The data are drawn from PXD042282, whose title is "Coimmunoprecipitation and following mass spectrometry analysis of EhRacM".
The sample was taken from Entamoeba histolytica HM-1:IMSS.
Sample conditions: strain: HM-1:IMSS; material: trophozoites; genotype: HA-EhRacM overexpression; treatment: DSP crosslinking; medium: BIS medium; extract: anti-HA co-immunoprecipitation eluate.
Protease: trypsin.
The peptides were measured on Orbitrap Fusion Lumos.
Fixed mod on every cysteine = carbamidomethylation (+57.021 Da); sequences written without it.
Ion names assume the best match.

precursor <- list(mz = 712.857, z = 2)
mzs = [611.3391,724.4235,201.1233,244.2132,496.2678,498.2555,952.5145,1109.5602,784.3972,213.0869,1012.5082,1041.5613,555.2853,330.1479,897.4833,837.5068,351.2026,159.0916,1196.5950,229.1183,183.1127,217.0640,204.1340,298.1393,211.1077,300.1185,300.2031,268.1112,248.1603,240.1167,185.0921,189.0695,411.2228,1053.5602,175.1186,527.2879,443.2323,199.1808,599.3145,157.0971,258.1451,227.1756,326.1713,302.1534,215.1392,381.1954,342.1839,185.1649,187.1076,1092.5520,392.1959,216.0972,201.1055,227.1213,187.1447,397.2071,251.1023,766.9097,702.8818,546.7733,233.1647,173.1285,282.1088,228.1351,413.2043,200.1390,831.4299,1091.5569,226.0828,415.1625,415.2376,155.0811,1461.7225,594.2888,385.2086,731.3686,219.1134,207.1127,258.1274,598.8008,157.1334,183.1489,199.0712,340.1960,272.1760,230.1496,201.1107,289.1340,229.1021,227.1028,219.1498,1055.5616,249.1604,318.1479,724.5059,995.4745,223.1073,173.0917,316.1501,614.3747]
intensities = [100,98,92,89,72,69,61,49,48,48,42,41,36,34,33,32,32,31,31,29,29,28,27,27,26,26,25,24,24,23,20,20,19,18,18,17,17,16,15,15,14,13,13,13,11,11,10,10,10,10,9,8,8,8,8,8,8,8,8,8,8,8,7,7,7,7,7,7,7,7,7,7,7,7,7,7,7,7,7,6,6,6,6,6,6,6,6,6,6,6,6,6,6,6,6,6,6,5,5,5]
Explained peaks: 204.1340: y2 +GK | 351.2026: y3 +F | 599.3145: y5 +TF | 784.3972: y7 +AN | 897.4833: y8 +L | 1012.5082: y9 +D | 1109.5602: y10 +P | 555.2853: y10^2+ | 1196.5950: y11 +S | 598.8008: y11^2+ | 229.1183: b2 +EV | 316.1501: b3 +S | 413.2043: b4 +P | 187.1076: y2-NH3 | 995.4745: y9-NH3 | 1091.5569: y10-H2O | 546.7733: y10-NH3^2+ | 211.1077: b2-H2O | 298.1393: b3-H2O | 201.1233: a2 | 385.2086: a4 | 282.1088: internal SPD-H2O | 300.1185: internal SPD | 326.1713: internal PDL | 397.2071: internal PDLA | 1092.5520: y10-H2O isotope
Best candidate: EVSPDLANTFFGK
Estimated confidence: firm
PTMs: none
Calculated monoisotopic mass: 1423.6983 Da
Intensity explained: 31%
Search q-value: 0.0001
Protein match: TBC1 domain family member 23 (EHI_152630, C4LSU8)
Residues: 53-65
Neutral mass: 1423.699 Da
Residues whose order the peaks leave open: E1-V2, A7-N8, T9-F10, G12-K13